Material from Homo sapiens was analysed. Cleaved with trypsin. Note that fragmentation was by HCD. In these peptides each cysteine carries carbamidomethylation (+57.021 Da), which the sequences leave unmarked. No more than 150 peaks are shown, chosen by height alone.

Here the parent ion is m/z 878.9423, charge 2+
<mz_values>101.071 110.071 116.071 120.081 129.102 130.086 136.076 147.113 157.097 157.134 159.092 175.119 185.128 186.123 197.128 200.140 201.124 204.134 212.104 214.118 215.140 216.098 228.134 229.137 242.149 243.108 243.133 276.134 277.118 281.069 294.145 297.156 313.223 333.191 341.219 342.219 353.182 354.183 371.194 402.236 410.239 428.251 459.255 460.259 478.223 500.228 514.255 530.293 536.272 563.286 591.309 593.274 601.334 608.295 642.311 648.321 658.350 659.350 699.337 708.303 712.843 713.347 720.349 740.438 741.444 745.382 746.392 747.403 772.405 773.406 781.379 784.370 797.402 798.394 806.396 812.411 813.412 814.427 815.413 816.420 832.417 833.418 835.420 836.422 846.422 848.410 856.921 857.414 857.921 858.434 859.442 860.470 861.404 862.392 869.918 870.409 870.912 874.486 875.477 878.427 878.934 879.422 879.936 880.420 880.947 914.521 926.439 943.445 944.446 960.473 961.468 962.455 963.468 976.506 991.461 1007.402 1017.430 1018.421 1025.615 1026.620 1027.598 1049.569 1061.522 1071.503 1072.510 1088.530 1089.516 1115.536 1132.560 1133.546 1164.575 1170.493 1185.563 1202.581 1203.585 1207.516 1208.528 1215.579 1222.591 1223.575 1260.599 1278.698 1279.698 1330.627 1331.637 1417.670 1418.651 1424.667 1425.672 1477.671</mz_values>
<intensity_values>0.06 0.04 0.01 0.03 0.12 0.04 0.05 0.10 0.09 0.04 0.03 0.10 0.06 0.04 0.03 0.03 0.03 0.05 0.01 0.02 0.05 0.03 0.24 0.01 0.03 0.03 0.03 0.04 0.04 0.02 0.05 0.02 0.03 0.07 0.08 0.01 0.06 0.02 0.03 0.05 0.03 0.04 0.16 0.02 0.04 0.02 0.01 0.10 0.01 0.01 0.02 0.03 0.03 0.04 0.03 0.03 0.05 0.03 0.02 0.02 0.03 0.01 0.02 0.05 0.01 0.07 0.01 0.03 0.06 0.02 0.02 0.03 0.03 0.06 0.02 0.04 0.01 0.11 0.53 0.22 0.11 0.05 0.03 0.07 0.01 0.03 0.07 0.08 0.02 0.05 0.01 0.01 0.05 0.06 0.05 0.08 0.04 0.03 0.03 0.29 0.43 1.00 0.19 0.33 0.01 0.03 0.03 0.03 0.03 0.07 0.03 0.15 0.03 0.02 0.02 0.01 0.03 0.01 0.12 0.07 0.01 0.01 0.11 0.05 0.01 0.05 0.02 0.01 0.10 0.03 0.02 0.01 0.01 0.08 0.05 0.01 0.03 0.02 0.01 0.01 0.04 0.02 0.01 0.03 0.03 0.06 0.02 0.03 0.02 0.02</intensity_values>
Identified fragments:
| m/z | ion |
|---|---|
| 147.113 | y1 |
| 204.134 | y2 |
| 402.236 | y4 |
| 459.255 | y5 |
| 530.293 | y6 |
| 601.334 | y7 |
| 658.350 | y8 |
| 745.382 | y9 |
| 832.417 | y10 |
| 960.473 | y11 |
| 1088.530 | y12 |
| 1202.581 | y13 |
| 1330.627 | y14 |
| 1417.670 | y15 |
| 129.102 | y1-H2O |
| 130.086 | y1-NH3 |
| 186.123 | y2-H2O |
| 943.445 | y11-NH3 |
| 1071.503 | y12-NH3 |
| 593.274 | y13-NH3++ |
| 216.098 | int SGA |
| 297.156 | int AAGP |
| 101.071 | immonium Q |
| 460.259 | y5 M+1 |
| 659.350 | y8 M+1 |
| 833.418 | y10 M+1 |
| 944.446 | y11-NH3 M+1 |
| 961.468 | y11 M+1 |
| 1072.510 | y12-NH3 M+1 |
| 1203.585 | y13 M+1 |
| 1331.637 | y14 M+1 |
Best hit: (ac)-LALSQNQQSSGAAGPTGK
Confidence: 90%
Mods: acetylation on the N-terminus
Molecular formula: C72H121N23O28
Calculated monoisotopic mass: 1755.8751 Da
Precursor error: -2.9 ppm
Matched intensity: 19%
Backbone bonds with an ion: 14 of 17
Organism: Homo sapiens
Precursor neutral mass: 1755.870 Da